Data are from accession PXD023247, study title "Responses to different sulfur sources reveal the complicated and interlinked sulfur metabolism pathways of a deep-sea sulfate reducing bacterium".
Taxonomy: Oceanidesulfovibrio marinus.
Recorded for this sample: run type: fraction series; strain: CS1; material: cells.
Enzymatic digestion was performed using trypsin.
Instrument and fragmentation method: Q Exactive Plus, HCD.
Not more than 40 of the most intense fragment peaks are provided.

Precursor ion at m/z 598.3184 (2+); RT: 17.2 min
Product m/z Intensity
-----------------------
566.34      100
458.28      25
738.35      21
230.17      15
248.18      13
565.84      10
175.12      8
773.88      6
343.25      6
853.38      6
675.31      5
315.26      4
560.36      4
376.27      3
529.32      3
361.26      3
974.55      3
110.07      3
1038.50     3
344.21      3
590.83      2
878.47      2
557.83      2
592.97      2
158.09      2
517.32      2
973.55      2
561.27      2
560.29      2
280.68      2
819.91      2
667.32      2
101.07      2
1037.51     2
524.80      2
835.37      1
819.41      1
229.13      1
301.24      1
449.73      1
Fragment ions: 175.12 [y1+], 667.32 [y6+], 738.35 [y7+], 853.38 [y8+], 343.25 [b1+], 458.28 [b2+], 529.32 [b3+], 158.09 [y1-NH3+], 229.13 [y2-NH3+], 835.37 [y8-H2O+], 819.41 [b6-NH3+], 315.26 [a1+], 230.17 [intact tag]
Peptide: (+229.16)-LN(+0.98)AYGSNAR, 99%
Modified residues: a TMT 6/10/11-plex tag on the N-terminus and deamidation on N2 | Elemental formula: C48[13C]4H83N14[15N]O17 | Calculated monoisotopic mass: 1194.6196 Da | Precursor mass error: +2.2 ppm | Matched intensity: 35% | Bonds covered: 4 of 8 | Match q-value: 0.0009 | Source protein: UDP-N-acetylmuramate--L-alanine ligase (murC, A0ABX6NFP6) | Location: 143-151 | Stretches of unproven order: Y4-A8